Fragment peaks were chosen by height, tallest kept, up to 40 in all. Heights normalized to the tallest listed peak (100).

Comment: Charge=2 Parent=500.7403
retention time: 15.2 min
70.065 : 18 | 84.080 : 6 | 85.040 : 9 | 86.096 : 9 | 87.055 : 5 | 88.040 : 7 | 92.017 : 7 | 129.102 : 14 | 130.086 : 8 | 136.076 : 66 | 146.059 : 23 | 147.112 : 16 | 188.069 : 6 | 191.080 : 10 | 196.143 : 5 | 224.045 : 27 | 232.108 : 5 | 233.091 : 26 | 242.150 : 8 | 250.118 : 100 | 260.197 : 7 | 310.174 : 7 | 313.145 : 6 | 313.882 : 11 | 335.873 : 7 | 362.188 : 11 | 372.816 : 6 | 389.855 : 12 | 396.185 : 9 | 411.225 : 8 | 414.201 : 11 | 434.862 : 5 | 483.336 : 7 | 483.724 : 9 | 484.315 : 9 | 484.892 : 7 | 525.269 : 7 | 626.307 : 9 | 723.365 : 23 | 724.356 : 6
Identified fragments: y1 +K 147.112, y2 +Y 310.174, y3 +T 411.225, y4 +N 525.269, y5 +T 626.307, y6 +P 723.365, y6++ 362.188, y1-H2O 129.102, y1-NH3 130.086, a1 87.055, a2 250.118, internal PTNT 414.201, imm. P 70.065, imm. K-NH3 84.080, imm. Y 136.076
Likeliest peptide: NYPTNTYK
Match confidence: 0.99
Alternative assignments: none close
Mods: none
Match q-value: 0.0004
Protein: Choline binding protein A (cbpA, A0A0H2US50)
Protein's organism: Streptococcus pneumoniae
Order taken from the database: N1-Y2

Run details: The sample was prepared from Streptococcus pneumoniae TIGR4. Conditions of this sample: strain: TIGR4; material: purified 70S ribosome; genotype: wild type; extract: in-gel trypsin digest, three gel slices. Digest: trypsin. These spectra were measured on Q Exactive HF.